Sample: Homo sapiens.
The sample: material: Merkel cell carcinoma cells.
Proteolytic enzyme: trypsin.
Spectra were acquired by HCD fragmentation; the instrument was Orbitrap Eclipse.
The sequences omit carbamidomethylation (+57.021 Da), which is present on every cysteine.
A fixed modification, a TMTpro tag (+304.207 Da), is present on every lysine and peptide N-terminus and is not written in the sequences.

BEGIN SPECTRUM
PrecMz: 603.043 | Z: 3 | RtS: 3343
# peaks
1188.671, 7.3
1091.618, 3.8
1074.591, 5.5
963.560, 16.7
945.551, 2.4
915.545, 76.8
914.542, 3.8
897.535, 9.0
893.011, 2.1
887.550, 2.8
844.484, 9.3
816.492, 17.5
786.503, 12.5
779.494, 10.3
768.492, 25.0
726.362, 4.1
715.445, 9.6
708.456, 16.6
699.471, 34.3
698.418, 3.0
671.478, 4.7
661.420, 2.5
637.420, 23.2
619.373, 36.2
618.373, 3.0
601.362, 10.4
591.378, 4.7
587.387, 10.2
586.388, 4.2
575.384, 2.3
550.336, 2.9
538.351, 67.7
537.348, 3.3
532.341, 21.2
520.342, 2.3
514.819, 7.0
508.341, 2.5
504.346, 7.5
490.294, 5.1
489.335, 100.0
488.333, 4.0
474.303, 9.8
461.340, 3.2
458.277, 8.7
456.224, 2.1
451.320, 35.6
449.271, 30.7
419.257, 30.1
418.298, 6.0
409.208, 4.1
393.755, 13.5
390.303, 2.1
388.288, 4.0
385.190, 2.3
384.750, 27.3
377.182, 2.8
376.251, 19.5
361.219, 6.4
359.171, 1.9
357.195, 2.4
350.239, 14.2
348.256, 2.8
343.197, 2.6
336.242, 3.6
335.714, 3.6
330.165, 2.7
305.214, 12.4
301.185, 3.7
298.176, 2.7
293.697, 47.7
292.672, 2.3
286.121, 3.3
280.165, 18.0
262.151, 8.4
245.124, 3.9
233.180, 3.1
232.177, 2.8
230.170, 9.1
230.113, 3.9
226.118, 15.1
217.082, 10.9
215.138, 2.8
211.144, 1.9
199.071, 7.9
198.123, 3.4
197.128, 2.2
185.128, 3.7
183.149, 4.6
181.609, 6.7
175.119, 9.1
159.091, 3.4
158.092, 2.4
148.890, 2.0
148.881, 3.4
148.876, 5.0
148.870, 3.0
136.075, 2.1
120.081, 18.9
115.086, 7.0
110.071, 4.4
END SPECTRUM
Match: ALPISEIAAVSK
Reliability: 0.99
Modifications: only the fixed ones
Intensity explained: 48%
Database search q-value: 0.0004
From protein: Trifunctional enzyme subunit alpha, mitochondrial (HADHA, P40939)
Taxon: Homo sapiens
Peptide ends: one end was not made by the enzyme
Stretches of unproven order: none
Peaks accounted for:
183.149,int LP-CO
185.128,int IA
199.071,int SE-H2O
211.144,int LP
217.082,int SE
280.165,int PIS-H2O
298.176,int PIS
305.214,tag ion
330.165,int ISE
348.256,a1
376.251,b1
451.320,y1
461.340,a2
489.335,b2
520.342,y2-H2O
538.351,y2
586.388,b3
637.420,y3
671.478,a4
699.471,b4
708.456,y4
768.492,b5-H2O
779.494,y5
786.503,b5
887.550,a6
897.535,b6-H2O
915.545,b6
1091.618,y8-NH3